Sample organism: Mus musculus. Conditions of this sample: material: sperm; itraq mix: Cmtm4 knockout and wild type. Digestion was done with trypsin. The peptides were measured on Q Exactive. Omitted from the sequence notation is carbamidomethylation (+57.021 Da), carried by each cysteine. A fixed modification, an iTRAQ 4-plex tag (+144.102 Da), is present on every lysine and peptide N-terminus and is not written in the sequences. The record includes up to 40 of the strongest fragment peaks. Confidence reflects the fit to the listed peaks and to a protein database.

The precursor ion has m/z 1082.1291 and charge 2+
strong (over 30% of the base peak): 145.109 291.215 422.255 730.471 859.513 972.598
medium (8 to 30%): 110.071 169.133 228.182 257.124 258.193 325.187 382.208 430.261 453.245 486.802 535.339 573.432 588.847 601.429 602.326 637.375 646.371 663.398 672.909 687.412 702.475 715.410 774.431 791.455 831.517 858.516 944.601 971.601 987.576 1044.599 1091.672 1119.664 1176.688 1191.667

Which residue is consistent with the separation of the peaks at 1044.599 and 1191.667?
A difference of 147.068 is observed; it matches phenylalanine (F), residue mass 147.068.

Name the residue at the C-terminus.
Lysine, K.

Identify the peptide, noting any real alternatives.
IAKEEIFGPVQQIMK
Confidence: almost certain, 99%
Alternative assignments: none

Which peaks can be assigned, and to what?
- 145.109: cleaved tag
- 257.124: internal-QQ
- 258.193: b1
- 291.215: y1
- 325.187: internal-PVQ
- 382.208: internal-GPVQ
- 422.255: y2
- 453.245: internal-PVQQ
- 535.339: y3
- 573.432: a3
- 588.847: b8(2+)
- 601.429: b3
- 602.326: internal-AKEE
- 637.375: b9(2+)
- 646.371: y4-NH3
- 663.398: y4
- 702.475: a4
- 730.471: b4
- 774.431: y5-NH3
- 791.455: y5
- 831.517: a5
- 859.513: b5
- 944.601: a6
- 972.598: b6
- 987.576: y7
- 1044.599: y8
- 1091.672: a7
- 1119.664: b7
- 1176.688: b8
- 1191.667: y9

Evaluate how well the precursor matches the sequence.
The theoretical m/z is 1082.1322, which gives an error of -2.9 ppm.